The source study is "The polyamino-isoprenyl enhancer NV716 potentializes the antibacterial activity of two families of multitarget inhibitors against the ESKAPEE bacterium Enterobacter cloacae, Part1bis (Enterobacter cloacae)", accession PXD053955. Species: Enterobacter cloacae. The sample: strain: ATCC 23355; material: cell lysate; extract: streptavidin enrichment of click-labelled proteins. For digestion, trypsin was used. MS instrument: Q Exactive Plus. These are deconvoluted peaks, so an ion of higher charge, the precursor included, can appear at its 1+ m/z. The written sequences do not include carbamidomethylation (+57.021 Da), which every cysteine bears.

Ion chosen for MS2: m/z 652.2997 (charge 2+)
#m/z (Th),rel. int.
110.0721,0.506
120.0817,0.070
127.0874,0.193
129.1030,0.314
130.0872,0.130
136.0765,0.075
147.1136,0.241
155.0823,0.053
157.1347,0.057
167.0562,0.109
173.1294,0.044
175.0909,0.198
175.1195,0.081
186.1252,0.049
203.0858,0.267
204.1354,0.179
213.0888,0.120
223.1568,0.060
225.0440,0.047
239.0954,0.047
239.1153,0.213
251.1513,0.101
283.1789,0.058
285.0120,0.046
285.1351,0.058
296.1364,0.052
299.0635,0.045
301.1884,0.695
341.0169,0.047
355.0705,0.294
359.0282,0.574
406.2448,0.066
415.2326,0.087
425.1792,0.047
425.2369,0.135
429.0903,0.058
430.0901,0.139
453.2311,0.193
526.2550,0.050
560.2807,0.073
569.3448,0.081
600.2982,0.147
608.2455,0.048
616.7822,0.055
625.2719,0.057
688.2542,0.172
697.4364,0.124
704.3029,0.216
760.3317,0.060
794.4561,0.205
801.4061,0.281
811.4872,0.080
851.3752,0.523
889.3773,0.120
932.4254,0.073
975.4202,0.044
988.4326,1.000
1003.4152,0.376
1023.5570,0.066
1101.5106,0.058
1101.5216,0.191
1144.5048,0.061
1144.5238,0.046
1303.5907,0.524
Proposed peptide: AMLHFCENPGK (0.99)
Modified residues: only the fixed ones | Precursor mass error: -0.1 ppm | Explained intensity: 64% | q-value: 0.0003 | From protein: Aerobic respiration control protein ArcA (arcA, A0A7H8UA46) | Protein's organism: Enterobacter cloacae | Measured neutral mass: 1302.585 Da | Order not shown by the fragments: none
Ion assignments: 147.1136 y1, 204.1354 y2, 301.1884 y3, 415.2326 y4, 704.3029 y6, 851.3752 y7, 988.4326 y8, 1101.5106 y9, 616.7822 y10 2+, 203.0858 b2, 453.2311 b4, 600.2982 b5, 760.3317 b6, 889.3773 b7, 1003.4152 b8, 129.1030 y1-H2O, 130.0872 y1-NH3, 186.1252 y2-H2O, 283.1789 y3-H2O, 175.0909 a2, 425.2369 a4, 975.4202 a8, 1303.5907 p, 127.0874 internal-PG-CO, 155.0823 internal-PG, 223.1568 internal-LH-CO, 251.1513 internal-LH, 285.1351 internal-HF, 110.0721 immonium H, 120.0817 immonium F